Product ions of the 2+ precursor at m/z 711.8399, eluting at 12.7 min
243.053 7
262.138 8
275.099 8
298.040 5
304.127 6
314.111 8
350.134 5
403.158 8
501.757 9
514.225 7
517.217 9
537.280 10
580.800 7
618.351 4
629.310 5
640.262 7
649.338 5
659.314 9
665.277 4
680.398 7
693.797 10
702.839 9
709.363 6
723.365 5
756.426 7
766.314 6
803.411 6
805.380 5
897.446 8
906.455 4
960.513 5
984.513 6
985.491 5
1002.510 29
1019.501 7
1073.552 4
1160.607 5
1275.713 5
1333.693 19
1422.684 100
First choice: DFSAPTGEDKLDK
Confidence: good
Elemental formula: C61H95N15O24 | Theoretical neutral mass: 1421.6674 Da | Mass error: -1.5 ppm | Explained intensity: 53% | Observed mass: 1421.665 Da | Order not shown by the fragments: D1-F2, P5-E8, D9-L11, D12-K13
Annotated peaks: 262.138 (y(2)) | 350.134 (b(3)) | 403.158 (b(4)-H2O) | 501.757 (y(9)++) | 537.280 (y(10)++) | 580.800 (y(11)++) | 618.351 (y(5)) | 702.839 (parent-H2O++) | 984.513 (y(9)-H2O) | 985.491 (y(9)-NH3) | 1002.510 (y(9)) | 1073.552 (y(10)) | 1422.684 (parent)

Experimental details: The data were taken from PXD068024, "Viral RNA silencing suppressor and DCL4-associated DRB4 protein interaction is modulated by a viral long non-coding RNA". The biological source of the sample is Nicotiana benthamiana. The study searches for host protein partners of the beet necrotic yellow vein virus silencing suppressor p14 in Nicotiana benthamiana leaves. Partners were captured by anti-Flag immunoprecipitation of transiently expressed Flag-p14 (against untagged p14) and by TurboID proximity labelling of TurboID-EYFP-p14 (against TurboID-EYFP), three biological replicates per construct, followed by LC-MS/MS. Recorded for this sample: material: leaf; treatment: TurboID-EYFP-p14 (bait); extract: streptavidin enrichment of biotinylated proteins; dose: 200 µM biotin; time: 40 h post-infiltration plus 6 h biotin; method: timsTOF Pro 2, DDA. Enzyme used for proteolysis: trypsin.